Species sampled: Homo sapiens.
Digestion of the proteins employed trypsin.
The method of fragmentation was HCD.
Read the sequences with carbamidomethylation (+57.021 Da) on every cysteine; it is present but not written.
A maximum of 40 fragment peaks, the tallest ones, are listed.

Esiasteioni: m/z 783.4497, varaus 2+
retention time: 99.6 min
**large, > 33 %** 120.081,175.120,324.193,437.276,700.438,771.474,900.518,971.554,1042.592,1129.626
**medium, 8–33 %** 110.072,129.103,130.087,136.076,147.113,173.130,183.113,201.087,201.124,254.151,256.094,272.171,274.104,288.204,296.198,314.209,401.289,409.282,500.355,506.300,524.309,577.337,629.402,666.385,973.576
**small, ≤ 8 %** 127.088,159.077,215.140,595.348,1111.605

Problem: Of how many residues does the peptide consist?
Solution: A total of 15 residues.

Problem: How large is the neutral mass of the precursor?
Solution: A neutral mass of 1564.885 Da follows from (m/z − 1.00728) × 2.

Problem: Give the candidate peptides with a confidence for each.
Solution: [Gln->pyro-Glu]-QVLLSAAEAAEVILR
Posterior probability: 99%

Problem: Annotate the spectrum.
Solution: y1 175.120; y2 288.204; y3 401.289; y4 500.355; y5 629.402; y6 700.438; y7 771.474; y8 900.518; y9 971.554; y10 1042.592; y11 1129.626; b3 324.193; b4 437.276; b5 524.309; b6 595.348; b7 666.385; y11-H2O 1111.605; b5-H2O 506.300; b6-H2O 577.337; a2 183.113; a3 296.198; a4 409.282; internal SA 159.077; internal LS-CO 173.130; internal AE 201.087; internal LS 201.124; internal LLS 314.209

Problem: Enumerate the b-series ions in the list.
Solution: b3, b4, b5, b6 and b7.